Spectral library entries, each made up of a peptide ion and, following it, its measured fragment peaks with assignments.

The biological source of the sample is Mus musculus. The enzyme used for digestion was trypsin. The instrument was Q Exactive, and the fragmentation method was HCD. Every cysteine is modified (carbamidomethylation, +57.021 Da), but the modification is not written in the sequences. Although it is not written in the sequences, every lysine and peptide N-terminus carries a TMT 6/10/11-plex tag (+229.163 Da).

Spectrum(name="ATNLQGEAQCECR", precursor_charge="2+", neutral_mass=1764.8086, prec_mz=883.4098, peaks={230.170: (1000, "intact tag"), 634.299: 583, 301.207: (545, "b1"), 615.324: 492, 596.353: 473, 516.297: (424, "b3"), 625.296: 379, 273.212: (369, "a1"), 335.150: (327, "y2"), 158.118: 298, 943.508: (273, "b7"), 629.381: (268, "b4"), 823.316: (231, "y6"), 757.441: (188, "b5"), 475.193: 165, 318.123: (161, "y2-NH3"), 874.901: (159, "p-NH3 2+"), 402.254: (156, "b2"), 1009.384: (96, "y8"), 1610.686: 95, 377.190: 84, 375.250: 79, 158.092: (78, "y1-NH3"), 175.119: (73, "y1"), 488.303: (72, "a3"), 600.317: 71, 186.153: 66, 837.908: 63, 601.386: (62, "a4"), 418.964: 57, 608.328: 57, 116.071: 55, 814.465: (55, "b6"), 188.128: 54, 1014.534: (53, "b8"), 1050.258: 52, 606.829: 51, 1499.958: 49, 606.034: 48, 216.123: 47})
Confidence: 0.99

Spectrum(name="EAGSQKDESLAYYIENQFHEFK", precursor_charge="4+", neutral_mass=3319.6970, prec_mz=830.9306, peaks={787.924: (1000, "b11 2+"), 523.344: (869, "y2"), 230.170: (735, "intact tag"), 869.456: (662, "b12 2+"), 110.072: (623, "H immonium"), 136.076: (617, "Y immonium"), 652.389: (588, "y3"), 789.442: (531, "y4"), 376.275: (486, "y1"), 587.827: (434, "b7 2+"), 950.988: (336, "b13 2+"), 752.406: (309, "b10 2+"), 695.864: (306, "b9 2+"), 395.226: (252, "y4 2+"), 120.081: (177, "F immonium"), 937.506: 177, 634.375: (170, "y3-H2O"), 686.859: (168, "b9-H2O 2+"), 359.213: (165, "b1"), 738.407: 163, 226.082: 160, 855.461: 151, 936.514: (139, "y5"), 936.988: 111, 175.119: 110, 267.109: (108, "internal HE"), 652.849: (105, "b8 2+ isotope"), 285.134: (101, "internal FH"), 652.346: (98, "b8 2+"), 1007.527: (90, "b14 2+"), 243.108: (84, "internal NQ"), 331.217: (83, "a1"), 301.207: 80, 430.250: (80, "b2"), 1505.785: 78, 249.098: (78, "internal HE-H2O"), 396.167: 77, 681.868: 76, 530.815: 75, 249.159: 74})
Confidence: 0.99